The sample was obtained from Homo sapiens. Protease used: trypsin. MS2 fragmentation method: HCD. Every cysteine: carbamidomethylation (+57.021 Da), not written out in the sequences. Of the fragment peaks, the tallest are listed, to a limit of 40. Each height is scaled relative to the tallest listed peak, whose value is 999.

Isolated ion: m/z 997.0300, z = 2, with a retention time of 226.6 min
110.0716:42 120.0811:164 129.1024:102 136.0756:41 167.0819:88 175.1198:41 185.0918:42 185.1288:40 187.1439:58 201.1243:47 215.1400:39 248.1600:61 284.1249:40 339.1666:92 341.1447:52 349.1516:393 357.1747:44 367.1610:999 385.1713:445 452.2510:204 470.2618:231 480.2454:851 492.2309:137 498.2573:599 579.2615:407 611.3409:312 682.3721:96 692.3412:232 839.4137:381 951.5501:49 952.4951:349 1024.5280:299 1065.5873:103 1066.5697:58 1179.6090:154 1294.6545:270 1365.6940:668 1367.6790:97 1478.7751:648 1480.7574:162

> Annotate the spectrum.
- imm F, 120.0811
- y1-H2O, 129.1024
- int IA, 185.1288
- int TI-CO, 187.1439
- int LS, 201.1243
- int TI, 215.1400
- y2, 248.1600
- b3-NH3, 284.1249
- b4-NH3, 385.1713
- y4, 492.2309
- b5-NH3, 498.2573
- y5, 579.2615
- b6-NH3, 611.3409
- b7-NH3, 682.3721
- y6, 692.3412
- y7, 839.4137
- y8, 952.4951
- b10-NH3, 1024.5280
- y9, 1065.5873
- y10, 1179.6090
- y11, 1294.6545
- y12, 1365.6940
- y13, 1478.7751

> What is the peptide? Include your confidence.
QATTIIADNIIFLSDQ(deam)TK 0.99

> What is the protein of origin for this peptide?
Single-stranded DNA-binding protein, mitochondrial (SSBP1, Q04837), residues 128 to 145.

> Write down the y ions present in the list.
y2, y4, y5, y6, y7, y8, y9, y10, y11, y12 and y13.

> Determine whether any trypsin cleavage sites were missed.
Count: 0.